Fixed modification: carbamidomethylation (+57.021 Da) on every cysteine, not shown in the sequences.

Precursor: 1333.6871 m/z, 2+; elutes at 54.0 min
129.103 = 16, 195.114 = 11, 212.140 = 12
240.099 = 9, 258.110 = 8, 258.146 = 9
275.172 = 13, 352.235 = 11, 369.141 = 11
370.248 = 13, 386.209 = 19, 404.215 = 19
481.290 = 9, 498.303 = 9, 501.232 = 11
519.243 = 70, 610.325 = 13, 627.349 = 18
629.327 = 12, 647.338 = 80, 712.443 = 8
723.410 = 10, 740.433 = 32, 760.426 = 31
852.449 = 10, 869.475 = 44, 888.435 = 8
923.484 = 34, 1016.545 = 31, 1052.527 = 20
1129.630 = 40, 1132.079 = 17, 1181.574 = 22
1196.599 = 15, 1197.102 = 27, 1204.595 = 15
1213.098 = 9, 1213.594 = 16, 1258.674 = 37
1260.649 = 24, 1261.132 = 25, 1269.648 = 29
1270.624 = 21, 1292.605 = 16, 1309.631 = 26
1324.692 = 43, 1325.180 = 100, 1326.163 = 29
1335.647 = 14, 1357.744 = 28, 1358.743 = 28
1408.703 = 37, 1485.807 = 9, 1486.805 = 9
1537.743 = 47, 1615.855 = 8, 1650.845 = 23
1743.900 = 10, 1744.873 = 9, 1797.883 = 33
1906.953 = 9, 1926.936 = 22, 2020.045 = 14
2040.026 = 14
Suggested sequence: KLQQELEFLEVQEEYIKDEQK (99%)
Chemical formula: C119H188N28O41; Theoretical neutral mass: 2665.3487 Da; Bond coverage: 19 of 20; Organism: Homo sapiens; Measured neutral mass: 2665.360 Da; Residues whose order the peaks leave open: Q20-K21
Fragment assignments: 275.172 (y2), 404.215 (y3), 519.243 (y4), 647.338 (y5), 760.426 (y6), 923.484 (y7), 1052.527 (y8), 1181.574 (y9), 1309.631 (y10), 1408.703 (y11), 1537.743 (y12), 1650.845 (y13), 1797.883 (y14), 1926.936 (y15), 2040.026 (y16), 1213.098 (y19++), 1269.648 (y20++), 370.248 (b3), 498.303 (b4), 627.349 (b5), 740.433 (b6), 869.475 (b7), 1016.545 (b8), 1129.630 (b9), 1258.674 (b10), 1357.744 (b11), 1485.807 (b12), 1743.900 (b14), 1906.953 (b15), 2020.045 (b16), 1132.079 (b18++), 1196.599 (b19++), 129.103 (y1-H2O), 258.146 (y2-NH3), 386.209 (y3-H2O), 501.232 (y4-H2O), 629.327 (y5-H2O), 1292.605 (y10-NH3), 1204.595 (y19-NH3++), 1261.132 (y20-NH3++), 352.235 (b3-H2O), 610.325 (b5-NH3), 723.410 (b6-NH3), 852.449 (b7-NH3), 712.443 (a6), 1324.692 (prec-H2O++), 1325.180 (prec-NH3++), 240.099 (int(QE-H2O)), 258.110 (int(QE)), 1197.102 (b19++ iso1), 1213.594 (y19++ iso1), 1358.743 (b11 iso1), 1486.805 (b12 iso1)

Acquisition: Organism: Homo sapiens. Enzyme used for proteolysis: trypsin. Acquired with HCD fragmentation.